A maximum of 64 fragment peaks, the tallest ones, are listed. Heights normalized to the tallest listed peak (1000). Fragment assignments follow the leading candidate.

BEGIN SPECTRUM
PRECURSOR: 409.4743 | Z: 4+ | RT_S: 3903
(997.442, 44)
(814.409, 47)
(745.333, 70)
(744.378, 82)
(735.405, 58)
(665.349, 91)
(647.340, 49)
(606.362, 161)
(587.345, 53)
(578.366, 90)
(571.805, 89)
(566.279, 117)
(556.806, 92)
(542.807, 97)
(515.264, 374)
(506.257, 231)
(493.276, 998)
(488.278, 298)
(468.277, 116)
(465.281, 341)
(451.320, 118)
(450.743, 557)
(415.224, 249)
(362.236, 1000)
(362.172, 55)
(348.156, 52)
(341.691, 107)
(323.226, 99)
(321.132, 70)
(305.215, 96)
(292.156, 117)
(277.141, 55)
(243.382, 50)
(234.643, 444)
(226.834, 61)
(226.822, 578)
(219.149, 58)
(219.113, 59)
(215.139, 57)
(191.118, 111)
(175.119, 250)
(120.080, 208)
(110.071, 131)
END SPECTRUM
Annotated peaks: y1 (175.119), y3 (468.277), y3++ (234.643), y4++ (292.156), y5++ (341.691), y6++ (415.224), y7++ (450.743), y8++ (515.264), y9++ (571.805), b1 (362.236), b2 (493.276), b3 (606.362), b4 (735.405), y4-NH3 (566.279), y5-NH3 (665.349), y8-H2O++ (506.257), a2 (465.281), a3 (578.366), internal AF-CO (191.118), internal AF (219.113), internal EAF (348.156), internal FVD (362.172), imm. H (110.071), imm. F (120.080), whole tag (305.215)
Putative IDs:
#1 [TMTpro]-GMLEAFVDHRR, 99%
Mods: a TMTpro tag on the N-terminus | Elemental formula: C65[13C]7H116N20[15N]2O19S | Calculated monoisotopic mass: 1633.8683 Da | Precursor mass error: -0.1 ppm | Matched intensity: 76% | Taxon: Bdellovibrio bacteriovorus | Observed mass: 1633.868 Da | Order not shown by the fragments: H9-R10

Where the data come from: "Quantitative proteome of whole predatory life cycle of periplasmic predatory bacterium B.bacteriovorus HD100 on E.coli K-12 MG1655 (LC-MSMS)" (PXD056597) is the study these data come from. Source organism: Bdellovibrio bacteriovorus HD100. Sample conditions: strain: HD100 and K-12 MG1655; material: cell pellet; genotype: wild type; medium: Ca/HEPES buffer. Cleavage enzyme: trypsin. These spectra were measured on Orbitrap Fusion Lumos.